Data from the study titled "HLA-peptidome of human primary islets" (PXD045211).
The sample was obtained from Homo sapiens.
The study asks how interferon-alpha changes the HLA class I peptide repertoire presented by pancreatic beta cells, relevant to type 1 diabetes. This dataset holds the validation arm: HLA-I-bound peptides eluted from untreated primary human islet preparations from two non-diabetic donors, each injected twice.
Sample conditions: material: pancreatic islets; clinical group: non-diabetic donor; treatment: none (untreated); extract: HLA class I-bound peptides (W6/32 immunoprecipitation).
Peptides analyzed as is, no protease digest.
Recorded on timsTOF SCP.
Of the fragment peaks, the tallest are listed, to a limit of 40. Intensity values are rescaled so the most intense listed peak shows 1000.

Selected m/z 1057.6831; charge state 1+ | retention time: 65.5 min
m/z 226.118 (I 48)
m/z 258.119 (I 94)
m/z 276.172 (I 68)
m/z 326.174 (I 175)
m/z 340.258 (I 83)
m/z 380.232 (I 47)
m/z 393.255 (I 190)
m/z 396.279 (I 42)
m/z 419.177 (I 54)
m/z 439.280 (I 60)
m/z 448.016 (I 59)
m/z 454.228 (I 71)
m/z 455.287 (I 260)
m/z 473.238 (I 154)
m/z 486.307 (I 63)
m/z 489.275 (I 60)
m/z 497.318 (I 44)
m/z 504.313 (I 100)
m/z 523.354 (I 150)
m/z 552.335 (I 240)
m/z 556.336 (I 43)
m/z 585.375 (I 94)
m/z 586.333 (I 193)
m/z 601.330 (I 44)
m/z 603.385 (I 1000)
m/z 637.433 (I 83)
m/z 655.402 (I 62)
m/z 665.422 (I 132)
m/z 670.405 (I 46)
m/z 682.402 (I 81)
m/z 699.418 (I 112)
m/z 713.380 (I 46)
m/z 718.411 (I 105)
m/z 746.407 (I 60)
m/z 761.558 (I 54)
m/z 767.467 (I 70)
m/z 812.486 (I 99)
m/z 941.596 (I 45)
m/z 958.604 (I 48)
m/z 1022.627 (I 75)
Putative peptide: LILDPIFKV
How sure: almost certain
Modifications: none | Elemental formula: C53H88N10O12 | Mass error: +16.6 ppm | Backbone bonds with an ion: 5 of 8 | Protein: Elongation factor 2 (EEF2, P13639) | Protein positions: 292-300 | Precursor neutral mass: 1056.676 Da | Order not fixed by the main ion series: K8-V9
Fragment annotation: y5 at 603.385; b4 at 455.287; b5 at 552.335; y3 at 393.255; internal-LDP at 326.174; internal-DPIF at 473.238; b6 at 665.422; y6 at 718.411; b7 at 812.486; b3 at 340.258; a6 at 637.433; internal-FK at 276.172; internal-PIFK at 486.307